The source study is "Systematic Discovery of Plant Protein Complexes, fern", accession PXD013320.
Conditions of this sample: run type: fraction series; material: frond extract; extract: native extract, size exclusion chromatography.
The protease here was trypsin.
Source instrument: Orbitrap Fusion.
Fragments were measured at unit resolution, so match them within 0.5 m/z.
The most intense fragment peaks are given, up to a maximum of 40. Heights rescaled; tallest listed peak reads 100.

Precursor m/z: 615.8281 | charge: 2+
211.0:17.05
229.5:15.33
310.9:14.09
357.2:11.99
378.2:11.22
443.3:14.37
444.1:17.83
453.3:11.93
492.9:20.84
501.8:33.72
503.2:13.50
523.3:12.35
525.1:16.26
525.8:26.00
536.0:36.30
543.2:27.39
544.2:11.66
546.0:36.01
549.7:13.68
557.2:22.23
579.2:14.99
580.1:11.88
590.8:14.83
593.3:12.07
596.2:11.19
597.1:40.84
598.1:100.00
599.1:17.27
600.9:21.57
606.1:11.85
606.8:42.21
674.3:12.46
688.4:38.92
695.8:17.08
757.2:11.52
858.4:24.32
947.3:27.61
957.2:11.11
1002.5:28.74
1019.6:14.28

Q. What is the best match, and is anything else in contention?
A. DLGSAVWDIVR
Assignment confidence: very high, 98%
Could also be: -

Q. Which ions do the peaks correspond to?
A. y5 = 688.4, y7 = 858.4, y9 = 1002.5, y9^2 = 501.8, b5 = 444.1, b6 = 543.2, b2-H2O = 211.0, parent-H2O^2 = 606.8, b6 iso1 = 544.2

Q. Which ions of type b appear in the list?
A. b5 and b6.

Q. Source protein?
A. Water stress and hypersensitive response domain-containing protein (KP509_26G027600, A0A8T2RJ72), residues 252 to 262.

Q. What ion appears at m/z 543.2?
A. The signal at m/z 543.2 is annotated b6: the first 6 residues (DLGSAV), charge 1+.

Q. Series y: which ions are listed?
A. y5, y7 and y9.